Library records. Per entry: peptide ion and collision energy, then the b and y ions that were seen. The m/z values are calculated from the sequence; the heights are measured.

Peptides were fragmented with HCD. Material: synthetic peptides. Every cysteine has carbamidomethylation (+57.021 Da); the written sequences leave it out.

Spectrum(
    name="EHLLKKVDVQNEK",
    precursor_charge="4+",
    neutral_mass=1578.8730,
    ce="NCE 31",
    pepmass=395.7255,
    peak_mz=np.array([390.198,147.113,267.109,380.193,276.155,518.257,482.285,531.819,321.859,354.882,424.771,493.277,617.325,544.309,309.166,595.848,375.237,749.467,848.535]),
    int=np.array([100,82,72,44,32,29,29,21,11,11,10,9,8,6,5,4,4,4,4]),
    label=["y3","y1","b2","b3","y2","y4","b8^2+","b9^2+","b8^3+","b9^3+","b7^2+","b4","y5","y9^2+","y5^2+","b10^2+","b6^2+","b6","b7"]
)

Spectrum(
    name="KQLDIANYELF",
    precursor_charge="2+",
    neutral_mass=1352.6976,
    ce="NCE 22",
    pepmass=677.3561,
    peak_mz=np.array([1075.542,279.170,538.275,166.086,594.817,1188.626,598.356,946.499,783.436,473.753,669.393,756.356,408.213,571.276,485.272,685.319,370.245,984.467,392.222,869.440]),
    int=np.array([100,56,42,23,22,18,16,15,15,9,9,5,4,4,4,3,3,2,1,1]),
    label=["b9","y2","b9^2+","y1","b10^2+","b10","b5","b8","b7","b8^2+","b6","y6","y3","y4","b4","y5","b3","y8","b7^2+","y7"]
)

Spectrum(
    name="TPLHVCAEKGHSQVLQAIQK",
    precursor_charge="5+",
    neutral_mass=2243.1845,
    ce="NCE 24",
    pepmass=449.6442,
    peak_mz=np.array([515.593,482.570,459.293,587.351,723.351,772.886,275.171,388.255,553.287,147.113,547.277,595.974,294.179,659.322,439.884,199.108,312.192]),
    int=np.array([100,82,66,40,28,25,20,20,19,19,17,14,10,8,4,4,3]),
    label=["b14^3+","b13^3+","y4","y5","b13^2+","b14^2+","y2","y3","b15^3+","y1","b10^2+","b16^3+","y5^2+","b12^2+","b12^3+","b2","b3"]
)

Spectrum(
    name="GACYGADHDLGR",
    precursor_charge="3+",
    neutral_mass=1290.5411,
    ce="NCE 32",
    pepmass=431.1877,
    peak_mz=np.array([420.702,345.224,175.119,840.396,597.310,460.251,502.233,129.066,299.159,712.337,356.672,392.191,289.096,783.374,232.140,582.249,1003.459]),
    int=np.array([100,55,49,47,44,42,42,31,31,24,19,15,13,12,11,11,2]),
    label=["y8^2+","y3","y1","y8","y5","y4","y9^2+","b2","y5^2+","y6","y6^2+","y7^2+","b3","y7","y2","y10^2+","y9"]
)

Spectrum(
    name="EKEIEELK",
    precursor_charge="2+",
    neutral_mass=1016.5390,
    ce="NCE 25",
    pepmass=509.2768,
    peak_mz=np.array([500.271,760.409,260.197,444.755,518.282,631.366,147.113,389.239,387.187,758.357,258.145,871.441,629.314,888.504]),
    int=np.array([100,8,6,5,4,3,3,2,1,1,1,1,1,1]),
    label=["b4","y6","y2","y7^2+","y4","y5","y1","y3","b3","b6","b2","b7","b5","y7"]
)

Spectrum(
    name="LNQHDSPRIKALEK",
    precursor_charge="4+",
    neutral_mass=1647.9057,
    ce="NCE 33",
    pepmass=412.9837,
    peak_mz=np.array([647.367,147.113,578.838,521.324,501.607,512.615,431.914,276.155,477.808,460.277,228.134,389.239,630.844,1041.641,347.885,1156.668,588.372,474.736,474.600,954.609,701.456,356.193,711.397,531.278,608.279,351.231,247.130,595.325,230.642]),
    int=np.array([100,95,82,69,51,49,43,29,21,16,15,13,10,7,5,5,4,4,3,3,3,3,3,2,2,2,1,1,1]),
    label=["y11^2+","y1","y10^2+","y9^2+","b13^3+","y13^3+","y11^3+","y2","y8^2+","y4","b2","y3","b11^2+","y9","y9^3+","y10","y5","b8^2+","y12^3+","y8","y6","b3","y12^2+","b9^2+","b5","y6^2+","b4^2+","b10^2+","y4^2+"]
)

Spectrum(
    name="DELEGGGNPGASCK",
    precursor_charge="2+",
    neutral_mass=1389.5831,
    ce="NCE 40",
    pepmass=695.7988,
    peak_mz=np.array([245.077,619.287,394.175,307.143,904.394,465.213,358.161,522.234,1033.437,147.113,847.373,733.330,790.351,487.203,869.364,1146.521,997.422,658.268,544.225]),
    int=np.array([100,73,26,18,17,10,8,8,5,5,5,3,3,1,1,1,1,1,1]),
    label=["b2","y6","y3","y2","y10","y4","b3","y5","y11","y1","y9","y7","y8","b4","b9","y12","b11","b7","b5"]
)

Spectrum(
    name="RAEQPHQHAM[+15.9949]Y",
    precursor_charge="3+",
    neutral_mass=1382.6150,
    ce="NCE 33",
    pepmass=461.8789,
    peak_mz=np.array([492.742,485.247,847.417,424.212,528.260,360.183,719.358,329.117,357.188,182.081]),
    int=np.array([100,46,46,42,38,23,22,20,20,14]),
    label=["b8^2+","b4","b7","b7^2+","b9^2+","b6^2+","b6","y2","b3","y1"]
)

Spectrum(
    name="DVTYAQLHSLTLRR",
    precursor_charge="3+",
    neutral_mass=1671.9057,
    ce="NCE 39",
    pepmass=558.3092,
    peak_mz=np.array([729.912,597.857,175.119,215.103,679.389,441.767,498.309,562.338,316.150,745.468,882.527,373.238,658.436,995.611,331.220,444.304,1123.669,1194.707,329.722,273.180,479.214]),
    int=np.array([100,87,85,71,57,31,28,27,18,11,8,6,4,3,3,2,1,1,1,1,1]),
    label=["y12^2+","y10^2+","y1","b2","y11^2+","y7^2+","y8^2+","y9^2+","b3","y6","y7","y6^2+","y5","y8","y2","y3","y9","y10","y5^2+","y4^2+","b4"]
)

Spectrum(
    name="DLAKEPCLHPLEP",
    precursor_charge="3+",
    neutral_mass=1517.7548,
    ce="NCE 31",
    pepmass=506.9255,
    peak_mz=np.array([116.071,229.118,532.763,702.353,637.832,1064.519,557.293,927.460,300.155,581.290,428.250,455.250]),
    int=np.array([100,16,14,13,10,7,7,5,4,3,3,2]),
    label=["y1","b2","b9^2+","b12^2+","b11^2+","b9","b5","b8","b3","b10^2+","b4","y4"]
)

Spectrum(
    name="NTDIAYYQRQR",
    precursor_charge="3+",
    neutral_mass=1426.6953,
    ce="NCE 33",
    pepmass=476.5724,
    peak_mz=np.array([549.296,492.754,606.810,457.236,657.333,175.119,216.098,375.704,303.178,750.401,294.172,913.464,331.125,984.501]),
    int=np.array([100,99,87,37,24,23,13,7,5,3,2,2,2,1]),
    label=["y8^2+","y7^2+","y9^2+","y6^2+","y10^2+","y1","b2","y5^2+","y2","y5","y4^2+","y6","b3","y7"]
)